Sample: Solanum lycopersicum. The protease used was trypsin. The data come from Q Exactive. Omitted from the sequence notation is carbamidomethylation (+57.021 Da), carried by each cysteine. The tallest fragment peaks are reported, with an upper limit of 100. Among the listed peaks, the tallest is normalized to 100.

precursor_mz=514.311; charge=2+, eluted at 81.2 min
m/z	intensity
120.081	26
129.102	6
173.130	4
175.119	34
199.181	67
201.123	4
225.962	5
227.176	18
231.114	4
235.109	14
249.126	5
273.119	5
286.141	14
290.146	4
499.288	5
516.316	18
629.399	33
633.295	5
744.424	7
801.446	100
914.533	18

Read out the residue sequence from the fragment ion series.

The precursor at m/z 514.311 with charge 2+ has a neutral mass of 1026.607 Da.

The y ladder begins at 19.018 (water plus a proton) and is read from the C-terminus:
y1 175.119: +156.101 = R
y2 290.146: +115.027 = D
y4 516.316: +226.170 = a gap consistent with L/I + L/I
y5 629.399: +113.083 = L/I
y6 744.424: +115.025 = D
y7 801.446: +57.022 = G
y8 914.533: +113.087 = L/I
Step from the final y ion to the whole peptide (MH+): 113.08 = L/I

These steps get as far as LLGDL<gap 226.170>DR, leaving the gaps open. L stands for leucine or isoleucine, which have the same mass.

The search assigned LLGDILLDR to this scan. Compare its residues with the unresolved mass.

LL accounts for the 226.170 gap (calc. 226.168).
The whole peptide comes to 1026.607 Da, against 1026.607 measured.

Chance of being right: 99%
Annotated peaks:
  175.119 y_1
  199.181 a_2
  227.176 b_2
  273.119 y_2-NH3
  286.141 int LGD
  290.146 y_2
  499.288 y_4-NH3
  516.316 y_4
  629.399 y_5
  744.424 y_6
  801.446 y_7
  914.533 y_8